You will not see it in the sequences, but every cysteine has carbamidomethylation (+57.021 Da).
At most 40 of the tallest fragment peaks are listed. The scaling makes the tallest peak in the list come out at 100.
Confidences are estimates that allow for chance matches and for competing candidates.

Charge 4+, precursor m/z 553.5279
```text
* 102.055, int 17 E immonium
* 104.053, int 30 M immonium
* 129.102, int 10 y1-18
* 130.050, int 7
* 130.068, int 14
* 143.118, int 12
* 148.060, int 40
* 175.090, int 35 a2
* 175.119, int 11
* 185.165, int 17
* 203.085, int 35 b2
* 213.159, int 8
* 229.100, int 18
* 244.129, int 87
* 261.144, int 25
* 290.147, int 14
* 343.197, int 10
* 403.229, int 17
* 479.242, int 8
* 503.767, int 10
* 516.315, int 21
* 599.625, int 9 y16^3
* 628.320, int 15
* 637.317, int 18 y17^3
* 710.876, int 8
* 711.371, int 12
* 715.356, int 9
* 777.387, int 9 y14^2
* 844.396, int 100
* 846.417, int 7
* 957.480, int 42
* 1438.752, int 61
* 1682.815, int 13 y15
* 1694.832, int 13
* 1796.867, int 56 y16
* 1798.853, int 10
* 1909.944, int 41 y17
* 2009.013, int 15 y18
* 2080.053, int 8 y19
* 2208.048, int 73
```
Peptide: MAVLNEQVKEAEGSSAEYKK (prob. 0.90)
Mods: none
Elemental formula: C94H155N25O34S
Backbone bonds with an ion: 6 of 19
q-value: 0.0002
Protein's organism: Homo sapiens

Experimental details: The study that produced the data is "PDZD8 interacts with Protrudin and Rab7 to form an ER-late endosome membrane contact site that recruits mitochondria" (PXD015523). The sample derives from Homo sapiens. The study identifies interaction partners of the ER protein PDZD8 and of Protrudin (ZFYVE27) to characterise an ER–late endosome membrane contact site. Endogenous proteins were immunoprecipitated from crosslinked HCT116 cells with anti-PDZD8 or anti-Protrudin antibodies, or without antibody as control, in three biological replicates each, and analysed by label-free mass spectrometry. Sample details: strain: HCT116; material: cells; treatment: DSP crosslinking; extract: immunoprecipitation, on-bead tryptic digest. Digestion: trypsin. Mass spectrometer: Q Exactive Plus. Processing: isotope clusters collapsed and converted to charge 1; other peaks left as measured.